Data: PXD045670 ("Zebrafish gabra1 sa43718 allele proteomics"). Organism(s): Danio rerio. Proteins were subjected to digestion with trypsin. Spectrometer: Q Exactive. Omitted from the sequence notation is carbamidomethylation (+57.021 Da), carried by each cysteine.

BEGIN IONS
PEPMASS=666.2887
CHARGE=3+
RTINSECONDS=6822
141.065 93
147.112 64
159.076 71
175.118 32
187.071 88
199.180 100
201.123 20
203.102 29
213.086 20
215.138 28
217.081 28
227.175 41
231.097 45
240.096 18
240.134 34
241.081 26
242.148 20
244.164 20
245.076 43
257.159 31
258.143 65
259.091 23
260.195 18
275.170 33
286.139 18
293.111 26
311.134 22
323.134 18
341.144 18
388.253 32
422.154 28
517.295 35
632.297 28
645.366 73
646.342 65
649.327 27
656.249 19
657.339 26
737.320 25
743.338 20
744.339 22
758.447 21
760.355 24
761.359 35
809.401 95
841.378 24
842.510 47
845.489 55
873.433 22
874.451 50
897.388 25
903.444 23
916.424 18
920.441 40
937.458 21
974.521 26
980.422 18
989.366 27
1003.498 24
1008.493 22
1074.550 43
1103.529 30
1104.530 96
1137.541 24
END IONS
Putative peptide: ADEDGDKEEAQYEELQK
How sure: 90%
PTMs: none; Intensity explained: 34%; Source protein: Hsp90 co-chaperone Cdc37 (cdc37, Q7ZV56); Residues: 348-364
Interpreted peaks:
147.112	y1
275.170	y2
388.253	y3
517.295	y4
646.342	y5
809.401	y6
937.458	y7
1008.493	y8
1137.541	y9
841.378	y14²⁺
187.071	b2
989.366	b9
257.159	y2-H2O
258.143	y2-NH3
920.441	y7-NH3
897.388	y15-NH3²⁺
422.154	b8-NH3²⁺
159.076	a2